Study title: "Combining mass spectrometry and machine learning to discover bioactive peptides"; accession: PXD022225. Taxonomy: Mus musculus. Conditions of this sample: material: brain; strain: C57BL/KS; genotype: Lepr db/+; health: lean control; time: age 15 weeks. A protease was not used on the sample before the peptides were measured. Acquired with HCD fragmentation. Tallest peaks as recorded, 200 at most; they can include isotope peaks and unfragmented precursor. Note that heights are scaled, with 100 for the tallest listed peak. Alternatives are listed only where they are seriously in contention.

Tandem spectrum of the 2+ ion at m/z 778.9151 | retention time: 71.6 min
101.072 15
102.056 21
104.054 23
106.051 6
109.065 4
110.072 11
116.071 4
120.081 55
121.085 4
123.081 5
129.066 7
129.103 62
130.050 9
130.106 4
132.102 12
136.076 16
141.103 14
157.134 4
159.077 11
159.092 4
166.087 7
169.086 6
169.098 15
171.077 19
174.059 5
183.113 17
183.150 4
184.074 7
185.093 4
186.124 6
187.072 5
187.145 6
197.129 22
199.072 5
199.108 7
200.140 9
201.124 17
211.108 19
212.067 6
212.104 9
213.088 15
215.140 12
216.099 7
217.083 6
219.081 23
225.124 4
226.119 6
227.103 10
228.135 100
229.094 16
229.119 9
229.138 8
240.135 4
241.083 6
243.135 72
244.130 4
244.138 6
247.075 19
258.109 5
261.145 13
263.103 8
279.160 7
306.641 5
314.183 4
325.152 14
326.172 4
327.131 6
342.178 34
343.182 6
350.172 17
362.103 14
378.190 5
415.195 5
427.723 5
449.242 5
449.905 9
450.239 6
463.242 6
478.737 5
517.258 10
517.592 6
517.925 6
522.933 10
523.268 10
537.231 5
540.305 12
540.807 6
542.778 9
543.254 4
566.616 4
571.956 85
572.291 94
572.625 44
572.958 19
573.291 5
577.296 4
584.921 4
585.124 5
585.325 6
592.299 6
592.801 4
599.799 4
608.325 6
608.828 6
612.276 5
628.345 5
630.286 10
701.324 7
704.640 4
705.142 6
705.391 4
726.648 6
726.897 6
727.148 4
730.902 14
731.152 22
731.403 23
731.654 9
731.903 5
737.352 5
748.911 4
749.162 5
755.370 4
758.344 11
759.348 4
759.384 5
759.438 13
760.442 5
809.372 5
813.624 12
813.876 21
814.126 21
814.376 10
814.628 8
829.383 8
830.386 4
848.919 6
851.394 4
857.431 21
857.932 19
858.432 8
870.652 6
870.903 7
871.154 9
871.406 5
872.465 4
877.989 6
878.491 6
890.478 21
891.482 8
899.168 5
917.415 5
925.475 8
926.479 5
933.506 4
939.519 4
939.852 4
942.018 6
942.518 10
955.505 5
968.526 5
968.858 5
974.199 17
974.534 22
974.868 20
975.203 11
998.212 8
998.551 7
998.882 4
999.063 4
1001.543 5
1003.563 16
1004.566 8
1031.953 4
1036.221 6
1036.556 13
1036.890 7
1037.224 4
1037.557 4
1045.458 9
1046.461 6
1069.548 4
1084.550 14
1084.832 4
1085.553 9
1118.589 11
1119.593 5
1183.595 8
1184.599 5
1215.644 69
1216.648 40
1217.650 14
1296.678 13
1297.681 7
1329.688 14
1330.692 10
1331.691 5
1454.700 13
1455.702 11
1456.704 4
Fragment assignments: 228.14 (b2); 243.14 (y2-H2O); 1215.64 (y10); 1216.65 (y10 13C); 342.18 (b3); 104.05 (immonium M); 890.48 (y7); 102.06 (immonium E); 211.11 (b2-NH3); 1003.56 (y8); 101.07 (immonium Q); 325.15 (b3-NH3); 1217.65 (y10 13C2); 1329.69 (y11); 759.44 (y6); 261.15 (y2); 1296.68 (b11); 132.10 (y1); 1118.59 (y9); 1330.69 (y11 13C); 517.26 (int(MRQT)); 200.14 (a2); 229.14 (b2 13C); 1183.60 (b10); 891.48 (y7 13C); 1004.57 (y8 13C); 1297.68 (b11 13C); 327.13 (int(NPD)); 608.33 (y10++); 608.83 (y10++ 13C); 592.30 (b10++); 585.33 (y5-H2O); 343.18 (b3 13C); 244.14 (y2-H2O 13C); 537.23 (b5-NH3); 760.44 (y6 13C); 1184.60 (b10 13C); 1119.59 (y9 13C); 1331.69 (y11 13C2); 872.47 (y7-H2O); 314.18 (a3); 326.17 (int(PDI)); 592.80 (b10++ 13C)
Candidate peptides:
#1 LNNPDIMRQTLEI (moderate)
#2 LNNPDIMRQTLEL (very low)
Mass alone cannot separate the I and L versions.
Neutral mass: 1555.816 Da